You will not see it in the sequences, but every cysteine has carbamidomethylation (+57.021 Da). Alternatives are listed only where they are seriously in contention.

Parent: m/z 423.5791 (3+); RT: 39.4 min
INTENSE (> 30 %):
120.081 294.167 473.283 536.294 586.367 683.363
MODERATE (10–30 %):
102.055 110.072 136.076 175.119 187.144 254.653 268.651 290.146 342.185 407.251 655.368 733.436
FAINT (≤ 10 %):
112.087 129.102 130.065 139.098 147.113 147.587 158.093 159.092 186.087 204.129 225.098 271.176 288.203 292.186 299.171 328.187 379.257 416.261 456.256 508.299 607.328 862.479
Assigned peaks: 102.055 (imm E); 110.072 (imm H); 112.087 (imm R-17); 120.081 (imm F); 147.587 (b2(2+)); 158.093 (y1-17); 175.119 (y1); 186.087 (internal-GQ); 204.129 (b3(2+)); 268.651 (b4(2+)); 271.176 (y2-17); 288.203 (y2); 294.167 (b2); 299.171 (internal-LGQ); 342.185 (b5(2+)); 379.257 (a3); 407.251 (b3); 416.261 (y3); 456.256 (y4-17); 473.283 (y4); 508.299 (a4); 536.294 (b4); 586.367 (y5); 655.368 (a5); 683.363 (b5); 733.436 (y6); 862.479 (y7)
Hits:
1. RHLEFLGQLR (0.99)
Formula: C57H93N19O14
Theoretical neutral mass: 1267.7149 Da
Mass error: +0.4 ppm
Share of listed intensity explained: 80%
Cleavages seen: 8 of 9
Taxon: Homo sapiens
Residues whose order the peaks leave open: R1-H2

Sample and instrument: Taxon: Homo sapiens. Experimental condition: strain: HEK293; material: cells; method: SILAC labelling; fraction: 06. The sample was digested using trypsin. Spectra were acquired by HCD fragmentation.